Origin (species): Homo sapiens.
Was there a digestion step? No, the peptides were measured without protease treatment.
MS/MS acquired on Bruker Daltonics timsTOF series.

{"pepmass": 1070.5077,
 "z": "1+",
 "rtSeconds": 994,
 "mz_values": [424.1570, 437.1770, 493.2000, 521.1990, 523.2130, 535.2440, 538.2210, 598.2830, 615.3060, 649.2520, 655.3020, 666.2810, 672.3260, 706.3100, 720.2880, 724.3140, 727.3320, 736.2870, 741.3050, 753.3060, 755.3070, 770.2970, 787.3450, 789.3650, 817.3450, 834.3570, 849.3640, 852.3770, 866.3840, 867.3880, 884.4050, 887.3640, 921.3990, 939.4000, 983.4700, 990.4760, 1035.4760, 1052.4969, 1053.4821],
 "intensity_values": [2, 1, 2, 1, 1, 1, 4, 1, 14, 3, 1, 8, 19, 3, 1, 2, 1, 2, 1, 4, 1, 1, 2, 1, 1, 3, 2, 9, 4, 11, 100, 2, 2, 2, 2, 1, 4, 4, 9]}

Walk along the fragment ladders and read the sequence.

Charge 1+ and m/z 1070.5077 put the neutral mass of the precursor at 1069.500 Da.

y series, read from the C-terminus, starting from water plus a proton (19.018):
y? 615.3060: +596.2882 = a gap, not read here
y? 672.3260: +57.0200 = G
y? 787.3450: +115.0190 = D
y? 884.4050: +97.0600 = P
y? 983.4700: +99.0650 = V
The gap from the last y ion to the whole peptide (MH+) is 87.04, which corresponds to S

Beginning at a proton (1.007), read the b ions from the N-terminus:
b? 724.3140: +723.3067 = a gap, not read here
b? 852.3770: +128.0630 = Q
b? 939.4000: +87.0230 = S
What is left from the last b ion to MH+ less water: 113.10 = L/I

Across the two ladders, b 724.3140 to the complement of y 615.3060: 268.11 = a gap that may be H + M (this step gives no order)

Sequence with mass gaps: SVPDG[gap 268.11]QSL. L stands for leucine or isoleucine, which have the same mass.

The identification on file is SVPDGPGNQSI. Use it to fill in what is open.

PGN weighs 268.117, for the gap of 268.11.
The peptide's calculated mass is 1069.504 Da.

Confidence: very high
Fragment matches: y6 = 615.31, y7 = 672.33, y8 = 787.35, y9 = 884.41, y10 = 983.47, b8 = 724.31, b9 = 852.38, b10 = 939.40, y6-NH3 = 598.28, y7-NH3 = 655.30, y9-H2O = 866.38, y9-NH3 = 867.39, b6-H2O = 535.24, b8-H2O = 706.31, b9-H2O = 834.36, b10-H2O = 921.40, precursor-H2O = 1052.50, precursor-NH3 = 1053.48, int(PDGPGN) = 538.22